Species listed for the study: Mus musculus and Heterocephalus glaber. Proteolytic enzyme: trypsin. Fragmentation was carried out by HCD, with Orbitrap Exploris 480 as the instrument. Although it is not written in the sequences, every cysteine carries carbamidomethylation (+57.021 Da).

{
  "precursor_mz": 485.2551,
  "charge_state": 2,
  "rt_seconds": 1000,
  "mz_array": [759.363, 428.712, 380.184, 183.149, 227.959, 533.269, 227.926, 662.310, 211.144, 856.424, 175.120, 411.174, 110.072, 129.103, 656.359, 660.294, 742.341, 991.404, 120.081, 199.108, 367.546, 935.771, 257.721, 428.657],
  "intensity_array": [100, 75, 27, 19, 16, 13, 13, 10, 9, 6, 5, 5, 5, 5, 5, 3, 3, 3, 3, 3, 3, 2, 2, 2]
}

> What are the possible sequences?
LPPEGEATR, probability 0.99

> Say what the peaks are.
175.120 y1 | 533.269 y5 | 662.310 y6 | 759.363 y7 | 380.184 y7^2 | 856.424 y8 | 428.712 y8^2 | 211.144 b2 | 742.341 y7-NH3 | 183.149 a2

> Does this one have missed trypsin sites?
None present.

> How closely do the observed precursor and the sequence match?
Theory gives m/z 485.2536; the error is then +3.0 ppm.